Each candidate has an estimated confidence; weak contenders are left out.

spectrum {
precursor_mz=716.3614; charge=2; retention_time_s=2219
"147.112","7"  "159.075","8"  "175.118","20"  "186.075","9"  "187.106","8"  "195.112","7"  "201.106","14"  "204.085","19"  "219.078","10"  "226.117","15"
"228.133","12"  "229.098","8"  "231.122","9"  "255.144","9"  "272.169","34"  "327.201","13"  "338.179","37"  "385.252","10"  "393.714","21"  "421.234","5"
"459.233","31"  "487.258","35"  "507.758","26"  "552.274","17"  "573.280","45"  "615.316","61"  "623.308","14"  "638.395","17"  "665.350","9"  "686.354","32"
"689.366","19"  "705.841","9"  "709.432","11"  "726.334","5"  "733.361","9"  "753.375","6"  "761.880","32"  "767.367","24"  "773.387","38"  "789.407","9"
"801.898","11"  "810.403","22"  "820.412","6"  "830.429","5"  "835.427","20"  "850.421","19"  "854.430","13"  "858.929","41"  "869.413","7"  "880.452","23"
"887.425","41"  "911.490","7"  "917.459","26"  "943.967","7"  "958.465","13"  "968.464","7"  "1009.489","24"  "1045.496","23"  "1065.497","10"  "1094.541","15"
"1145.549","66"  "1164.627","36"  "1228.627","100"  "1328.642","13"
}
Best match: SVVHEIGSAVDYR
Estimated confidence: 90%
Theoretical neutral mass: 1430.7154 Da | Precursor error: -5.0 ppm | Explained intensity: 15% | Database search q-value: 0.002 | Neutral mass: 1430.708 Da | Stretches of unproven order: S1-V2, V3-H4, G7-S8, V10-D11
Labelled peaks:
338.179,y2
767.367,y7
1009.489,y9
880.452,b9
175.118,y1
552.274,b5
1094.541,b11
623.308,y5
665.350,b6
187.106,b2

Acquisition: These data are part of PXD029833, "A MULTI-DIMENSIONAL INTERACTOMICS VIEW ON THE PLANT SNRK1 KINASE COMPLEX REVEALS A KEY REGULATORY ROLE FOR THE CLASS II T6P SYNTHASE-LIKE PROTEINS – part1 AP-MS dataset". Origin (species): Arabidopsis thaliana. Proteolytic enzyme: trypsin.